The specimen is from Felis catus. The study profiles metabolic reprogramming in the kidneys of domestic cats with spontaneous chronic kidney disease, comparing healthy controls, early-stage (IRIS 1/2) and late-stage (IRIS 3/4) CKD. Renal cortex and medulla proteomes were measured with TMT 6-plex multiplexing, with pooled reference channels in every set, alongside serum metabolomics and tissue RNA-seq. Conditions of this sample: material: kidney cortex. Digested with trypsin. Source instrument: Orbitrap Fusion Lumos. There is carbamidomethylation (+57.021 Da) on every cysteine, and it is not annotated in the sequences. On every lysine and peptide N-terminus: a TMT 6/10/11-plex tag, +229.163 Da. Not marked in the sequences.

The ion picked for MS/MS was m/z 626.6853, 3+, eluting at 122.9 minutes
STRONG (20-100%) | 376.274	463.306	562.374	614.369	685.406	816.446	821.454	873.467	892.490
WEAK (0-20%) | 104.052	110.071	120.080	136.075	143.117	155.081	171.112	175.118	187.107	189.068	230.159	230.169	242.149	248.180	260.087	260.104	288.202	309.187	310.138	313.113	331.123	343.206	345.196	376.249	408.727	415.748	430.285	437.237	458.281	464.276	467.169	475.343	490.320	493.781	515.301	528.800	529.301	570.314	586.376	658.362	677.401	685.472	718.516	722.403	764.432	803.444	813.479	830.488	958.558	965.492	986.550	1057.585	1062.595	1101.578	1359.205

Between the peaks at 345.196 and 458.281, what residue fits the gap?
The two peaks differ by 113.085; this matches leucine or isoleucine (L/I), residue mass 113.084.

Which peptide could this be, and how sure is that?
DIGVAMGIAGSDVSK 0.99

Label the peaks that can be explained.
376.274 (y(1)), 463.306 (y(2)), 562.374 (y(3)), 677.401 (y(4)), 764.432 (y(5)), 821.454 (y(6)), 892.490 (y(7)), 1062.595 (y(9)), 345.196 (b(1)), 458.281 (b(2)), 515.301 (b(3)), 614.369 (b(4)), 685.406 (b(5)), 816.446 (b(6)), 873.467 (b(7)), 986.550 (b(8)), 1057.585 (b(9)), 803.444 (y(6)-H2O), 430.285 (a(2)), 586.376 (a(4)), 958.558 (a(8)), 143.117 (int. IG-CO), 171.112 (int. IG), 187.107 (int. VS), 189.068 (int. MG), 242.149 (int. GIA), 260.087 (int. GSD), 260.104 (int. AMG), 331.123 (int. AGSD), 104.052 (imm(M)), 230.169 (intact tag)

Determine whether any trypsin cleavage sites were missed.
Count: 0.

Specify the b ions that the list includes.
b1, b2, b3, b4, b5, b6, b7, b8 and b9.